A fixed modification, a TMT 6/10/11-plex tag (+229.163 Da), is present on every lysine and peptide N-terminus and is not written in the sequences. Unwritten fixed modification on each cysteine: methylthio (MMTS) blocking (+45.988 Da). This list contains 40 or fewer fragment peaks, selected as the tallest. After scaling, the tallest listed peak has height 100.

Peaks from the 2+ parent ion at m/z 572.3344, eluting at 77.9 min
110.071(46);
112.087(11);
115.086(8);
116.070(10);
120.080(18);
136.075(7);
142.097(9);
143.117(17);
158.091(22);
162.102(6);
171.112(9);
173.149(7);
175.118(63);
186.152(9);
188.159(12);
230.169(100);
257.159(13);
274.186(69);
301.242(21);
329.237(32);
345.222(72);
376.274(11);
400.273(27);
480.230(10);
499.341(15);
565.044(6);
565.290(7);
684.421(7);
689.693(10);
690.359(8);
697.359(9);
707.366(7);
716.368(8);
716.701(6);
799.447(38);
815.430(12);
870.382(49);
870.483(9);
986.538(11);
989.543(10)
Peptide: VAVQGDAVR
Estimated probability: 99%
Elemental formula: C46[13C]4H87N14[15N]O15
Theoretical neutral mass: 1142.6611 Da
Precursor mass error: -6.0 ppm
Neutral mass: 1142.654 Da
Order taken from the database: Q4-G5
Peaks accounted for: immonium R-NH3 (112.087), int(AV-CO) (143.117), y1-NH3 (158.091), int(AV) (171.112), y1 (175.118), tag ion (230.169), y2-NH3 (257.159), y2 (274.186), a1 (301.242), b1 (329.237), y3 (345.222), b2 (400.273), b3 (499.341), b5 (684.421), b6 (799.447), y8 (815.430), b7 (870.483)

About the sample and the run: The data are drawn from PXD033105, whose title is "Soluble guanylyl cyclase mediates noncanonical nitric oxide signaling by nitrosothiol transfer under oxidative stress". The study's record names Mus musculus and Rattus norvegicus. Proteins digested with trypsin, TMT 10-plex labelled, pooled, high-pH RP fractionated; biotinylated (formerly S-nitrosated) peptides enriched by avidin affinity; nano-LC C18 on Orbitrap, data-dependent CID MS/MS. The peptides result from digestion with trypsin. Instrument of acquisition: Q Exactive HF.